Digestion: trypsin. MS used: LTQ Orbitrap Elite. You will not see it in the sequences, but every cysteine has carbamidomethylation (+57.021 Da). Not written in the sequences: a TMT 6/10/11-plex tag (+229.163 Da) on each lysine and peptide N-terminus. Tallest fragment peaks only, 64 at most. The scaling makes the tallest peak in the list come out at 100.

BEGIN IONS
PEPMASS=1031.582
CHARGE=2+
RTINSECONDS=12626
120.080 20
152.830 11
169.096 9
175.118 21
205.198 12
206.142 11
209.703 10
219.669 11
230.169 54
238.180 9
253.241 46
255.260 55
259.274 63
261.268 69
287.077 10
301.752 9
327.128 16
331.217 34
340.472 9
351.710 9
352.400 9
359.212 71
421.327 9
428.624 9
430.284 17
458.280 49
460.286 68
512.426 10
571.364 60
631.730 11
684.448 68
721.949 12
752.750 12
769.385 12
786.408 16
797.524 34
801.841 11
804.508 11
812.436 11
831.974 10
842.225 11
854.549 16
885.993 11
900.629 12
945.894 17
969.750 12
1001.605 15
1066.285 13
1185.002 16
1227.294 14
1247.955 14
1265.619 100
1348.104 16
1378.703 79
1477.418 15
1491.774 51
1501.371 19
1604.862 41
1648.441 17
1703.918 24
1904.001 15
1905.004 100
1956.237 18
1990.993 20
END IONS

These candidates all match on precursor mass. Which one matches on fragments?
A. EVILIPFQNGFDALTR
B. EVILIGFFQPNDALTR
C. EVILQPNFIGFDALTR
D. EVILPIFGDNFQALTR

Answer B: EVILIGFFQPNDALTR.

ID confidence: 99%
Assignments:
120.080 → imm F
175.118 → y(1)
230.169 → cleaved tag
327.128 → internal PND
331.217 → a(1)
359.212 → b(1)
430.284 → a(2)
458.280 → b(2)
460.286 → y(4)
571.364 → b(3)
684.448 → b(4)
769.385 → y(7)-NH3
786.408 → y(7)
797.524 → b(5)
854.549 → b(6)
1001.605 → b(7)
1265.619 → y(11)
1378.703 → y(12)
1491.774 → y(13)
1604.862 → y(14)
1703.918 → y(15)